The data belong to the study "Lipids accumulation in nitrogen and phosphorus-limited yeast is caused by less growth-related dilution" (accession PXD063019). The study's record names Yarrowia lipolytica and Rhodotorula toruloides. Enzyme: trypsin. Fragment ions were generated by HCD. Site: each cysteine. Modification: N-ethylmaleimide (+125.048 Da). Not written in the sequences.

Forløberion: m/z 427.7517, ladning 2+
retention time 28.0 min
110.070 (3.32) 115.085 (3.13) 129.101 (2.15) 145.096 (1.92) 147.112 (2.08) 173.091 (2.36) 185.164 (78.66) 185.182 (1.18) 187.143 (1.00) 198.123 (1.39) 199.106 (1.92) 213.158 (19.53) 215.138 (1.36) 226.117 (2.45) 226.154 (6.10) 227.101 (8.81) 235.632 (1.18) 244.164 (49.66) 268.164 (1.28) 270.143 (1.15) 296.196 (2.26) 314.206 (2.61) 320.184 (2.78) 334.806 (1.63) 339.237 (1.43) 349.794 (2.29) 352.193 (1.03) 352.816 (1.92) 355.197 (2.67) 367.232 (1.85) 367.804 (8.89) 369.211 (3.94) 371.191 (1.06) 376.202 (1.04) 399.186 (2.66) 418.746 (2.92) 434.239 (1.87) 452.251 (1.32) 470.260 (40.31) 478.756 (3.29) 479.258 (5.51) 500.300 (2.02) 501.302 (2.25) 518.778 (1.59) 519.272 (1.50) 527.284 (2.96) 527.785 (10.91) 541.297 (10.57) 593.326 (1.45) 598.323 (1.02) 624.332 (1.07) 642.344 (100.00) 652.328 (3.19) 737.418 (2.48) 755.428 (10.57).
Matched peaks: 147.112 y1; 244.164 y2; 470.260 y4; 235.632 y4++; 541.297 y5; 642.344 y6; 755.428 y7; 213.158 b2; 314.206 b3; 129.101 y1-H2O; 226.154 y2-H2O; 355.197 y3-H2O; 452.251 y4-H2O; 624.332 y6-H2O; 737.418 y7-H2O; 369.211 y7-H2O++; 296.196 b3-H2O; 367.232 b4-H2O; 593.326 b6-H2O; 185.164 a2; 418.746 p-H2O++; 145.096 internal TA-CO; 173.091 internal TA; 187.143 internal IT-CO; 199.106 internal PE-CO; 215.138 internal IT; 227.101 internal PE; 270.143 internal TAP; 399.186 internal TAPE
Best candidate: VITAPEPK (confidence 99%)
Chemical formula: C39H67N9O12; Bond coverage: 6 of 7; Precursor neutral mass: 853.489 Da; Residues whose order the peaks leave open: P5-E6